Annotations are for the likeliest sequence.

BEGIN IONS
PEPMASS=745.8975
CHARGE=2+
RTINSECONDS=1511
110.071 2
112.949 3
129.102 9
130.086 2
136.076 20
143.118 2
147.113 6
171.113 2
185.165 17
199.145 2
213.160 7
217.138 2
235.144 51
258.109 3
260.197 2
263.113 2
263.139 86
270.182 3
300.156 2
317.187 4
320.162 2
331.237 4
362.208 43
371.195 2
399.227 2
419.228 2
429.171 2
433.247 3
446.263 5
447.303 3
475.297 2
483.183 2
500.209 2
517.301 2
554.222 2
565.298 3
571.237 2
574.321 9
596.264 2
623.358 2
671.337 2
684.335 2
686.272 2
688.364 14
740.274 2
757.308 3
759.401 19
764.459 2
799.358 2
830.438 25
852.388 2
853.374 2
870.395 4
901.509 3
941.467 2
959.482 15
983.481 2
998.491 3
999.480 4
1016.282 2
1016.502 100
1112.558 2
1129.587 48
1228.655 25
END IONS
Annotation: 1016.502 -> y11, 263.139 -> b2, 235.144 -> a2, 1129.587 -> y12, 362.208 -> b3, 1228.655 -> y13, 830.438 -> y9, 136.076 -> Imm-Y, 759.401 -> y8, 185.165 -> internal VI-CO, 959.482 -> y10, 688.364 -> y7, 129.102 -> y1-H2O, 574.321 -> y6, 213.160 -> internal VI, 147.113 -> y1, 446.263 -> y4, 999.480 -> y11-NH3, 331.237 -> y3, 998.491 -> y11-H2O, 258.109 -> internal GEA, 270.182 -> internal VIG, 565.298 -> y12++, 517.301 -> y5, 260.197 -> y2, 130.086 -> y1-NH3, 199.145 -> internal VV, 475.297 -> b4, 1112.558 -> y12-NH3, 300.156 -> internal IGE, 941.467 -> y10-H2O, 171.113 -> internal IG, 671.337 -> y7-NH3, 143.118 -> internal IG-CO, 371.195 -> y8-H2O++, 399.227 -> internal VIGE
Sequence: YVVIGEAANGADAIK (prob. 0.99)
Elemental formula: C66H107N17O22 | Error: +1.9 ppm | Cleavages seen: 13 of 14 | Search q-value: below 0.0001

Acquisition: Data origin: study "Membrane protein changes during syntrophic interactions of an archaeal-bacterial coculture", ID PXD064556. Species listed for the study: Nitratidesulfovibrio vulgaris str. Hildenborough and Methanococcus maripaludis S2. Cleavage enzyme: trypsin. Acquired on Orbitrap Exploris 480 with HCD.